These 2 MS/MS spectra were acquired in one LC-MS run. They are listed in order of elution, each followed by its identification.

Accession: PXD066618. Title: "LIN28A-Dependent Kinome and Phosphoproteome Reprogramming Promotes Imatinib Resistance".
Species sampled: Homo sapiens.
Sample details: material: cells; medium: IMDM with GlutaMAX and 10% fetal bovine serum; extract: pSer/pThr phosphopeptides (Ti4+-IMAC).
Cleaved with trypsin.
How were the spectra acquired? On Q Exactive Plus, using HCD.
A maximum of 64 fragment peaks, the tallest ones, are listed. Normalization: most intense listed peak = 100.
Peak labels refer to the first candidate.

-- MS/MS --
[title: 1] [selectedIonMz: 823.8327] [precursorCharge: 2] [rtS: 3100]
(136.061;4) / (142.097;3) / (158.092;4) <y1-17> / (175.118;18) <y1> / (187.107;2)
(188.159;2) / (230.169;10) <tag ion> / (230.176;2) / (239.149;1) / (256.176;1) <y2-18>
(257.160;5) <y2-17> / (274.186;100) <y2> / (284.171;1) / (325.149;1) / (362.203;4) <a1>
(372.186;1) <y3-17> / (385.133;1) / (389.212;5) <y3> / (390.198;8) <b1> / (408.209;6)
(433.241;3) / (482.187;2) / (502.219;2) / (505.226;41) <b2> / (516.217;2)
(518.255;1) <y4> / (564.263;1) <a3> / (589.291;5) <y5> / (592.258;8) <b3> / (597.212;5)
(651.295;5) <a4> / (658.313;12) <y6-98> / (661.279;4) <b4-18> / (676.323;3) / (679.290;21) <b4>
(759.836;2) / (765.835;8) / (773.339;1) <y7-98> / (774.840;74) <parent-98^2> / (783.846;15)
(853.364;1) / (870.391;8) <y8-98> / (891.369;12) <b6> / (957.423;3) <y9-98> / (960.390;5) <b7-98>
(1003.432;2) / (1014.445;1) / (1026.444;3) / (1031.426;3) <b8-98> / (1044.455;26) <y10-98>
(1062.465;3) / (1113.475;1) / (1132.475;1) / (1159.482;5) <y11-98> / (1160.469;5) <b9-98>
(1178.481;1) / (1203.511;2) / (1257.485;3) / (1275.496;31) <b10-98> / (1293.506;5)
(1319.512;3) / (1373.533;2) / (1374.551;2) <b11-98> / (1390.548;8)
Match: (tmt)-C(cam)DSSPDS(ph)AEDVR
Estimated confidence: very strong
Alternative assignments: none found
Monoisotopic mass: 1645.6494 Da; Intensity explained: 81%; Measured neutral mass: 1645.651 Da; Order not shown by the fragments: P5-D6

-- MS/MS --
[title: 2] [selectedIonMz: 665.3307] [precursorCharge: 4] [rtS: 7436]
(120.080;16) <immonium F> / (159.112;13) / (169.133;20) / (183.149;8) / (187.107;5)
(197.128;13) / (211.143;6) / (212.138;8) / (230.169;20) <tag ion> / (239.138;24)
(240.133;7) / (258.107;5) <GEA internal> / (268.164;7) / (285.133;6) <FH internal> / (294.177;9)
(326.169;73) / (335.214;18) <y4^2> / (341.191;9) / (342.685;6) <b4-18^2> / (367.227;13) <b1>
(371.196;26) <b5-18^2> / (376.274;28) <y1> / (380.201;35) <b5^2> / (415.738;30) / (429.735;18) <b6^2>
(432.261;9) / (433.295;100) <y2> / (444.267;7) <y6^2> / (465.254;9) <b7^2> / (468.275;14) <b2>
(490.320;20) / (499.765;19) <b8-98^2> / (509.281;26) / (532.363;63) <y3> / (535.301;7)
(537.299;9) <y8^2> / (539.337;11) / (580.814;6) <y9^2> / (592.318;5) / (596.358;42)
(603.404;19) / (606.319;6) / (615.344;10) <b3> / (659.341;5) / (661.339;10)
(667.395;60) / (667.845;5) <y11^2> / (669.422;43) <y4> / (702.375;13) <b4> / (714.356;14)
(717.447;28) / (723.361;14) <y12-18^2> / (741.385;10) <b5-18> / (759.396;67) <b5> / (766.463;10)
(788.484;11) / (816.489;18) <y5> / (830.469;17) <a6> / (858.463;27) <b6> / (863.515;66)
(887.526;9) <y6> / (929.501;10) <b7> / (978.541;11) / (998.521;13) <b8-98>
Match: (tmt)-HTFSGVAS(ph)VESSSGEAFHVGK(tmt)
Estimated confidence: strong
Alternative assignments: none found
Monoisotopic mass: 2657.2892 Da; Intensity explained: 53%; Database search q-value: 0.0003; Measured neutral mass: 2657.294 Da; Order not shown by the fragments: S8-E10, G14-E15